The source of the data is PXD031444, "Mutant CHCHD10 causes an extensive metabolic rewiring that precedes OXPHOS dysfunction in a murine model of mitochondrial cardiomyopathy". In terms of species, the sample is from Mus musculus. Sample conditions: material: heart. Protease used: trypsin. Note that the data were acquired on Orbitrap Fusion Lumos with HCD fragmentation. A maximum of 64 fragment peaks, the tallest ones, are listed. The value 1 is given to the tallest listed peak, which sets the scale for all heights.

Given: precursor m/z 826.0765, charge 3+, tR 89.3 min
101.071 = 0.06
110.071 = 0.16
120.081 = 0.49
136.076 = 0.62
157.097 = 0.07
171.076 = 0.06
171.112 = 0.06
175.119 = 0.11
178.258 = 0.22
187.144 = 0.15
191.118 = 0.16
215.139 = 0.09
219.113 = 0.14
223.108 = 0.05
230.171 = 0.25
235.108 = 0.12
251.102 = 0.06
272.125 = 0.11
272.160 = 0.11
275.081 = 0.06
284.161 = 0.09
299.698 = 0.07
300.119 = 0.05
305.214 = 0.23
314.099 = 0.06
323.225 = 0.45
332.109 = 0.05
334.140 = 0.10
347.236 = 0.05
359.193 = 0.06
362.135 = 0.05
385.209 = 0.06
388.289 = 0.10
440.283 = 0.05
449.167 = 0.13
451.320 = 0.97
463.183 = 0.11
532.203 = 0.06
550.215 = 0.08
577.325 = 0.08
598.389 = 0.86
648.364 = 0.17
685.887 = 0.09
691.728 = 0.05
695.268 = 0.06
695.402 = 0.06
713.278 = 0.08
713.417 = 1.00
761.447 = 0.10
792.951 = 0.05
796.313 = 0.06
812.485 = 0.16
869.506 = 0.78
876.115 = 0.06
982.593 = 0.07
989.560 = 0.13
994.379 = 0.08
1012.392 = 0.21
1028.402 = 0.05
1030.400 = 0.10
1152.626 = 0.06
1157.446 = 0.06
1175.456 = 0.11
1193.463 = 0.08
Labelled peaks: y1 451.320, y2 598.389, y2++ 299.698, y3 713.417, y4 812.485, y5 869.506, y6 982.593, b2 219.113, b3 334.140, b4 449.167, b5 550.215, b6 713.278, b9 1030.400, b10 1193.463, y3-H2O 695.402, y8-NH3++ 577.325, b5-H2O 532.203, b6-H2O 695.268, b7-H2O 796.313, b9-H2O 1012.392, b10-H2O 1175.456, a2 191.118, GV internal 157.097, IG internal 171.112, TI-CO internal 187.144, TI internal 215.139, SY-CO internal 223.108, SY internal 251.102, GVD internal 272.125, TIG internal 272.160, DDT-H2O internal 314.099, DDT internal 332.109, STIG internal 359.193, IGVD internal 385.209, imm. F 120.081, imm. Y 136.076, cleaved tag 305.214
Interpretation: FADDTYTESYISTIGVDFK[TMTpro] [0.99]
Modifications: a TMTpro tag on K19
Molecular formula: C107[13C]7H167N21[15N]2O38
Cleavages seen: 13 of 18
Residues whose order the peaks leave open: F1-A2, T7-S9, I11-T13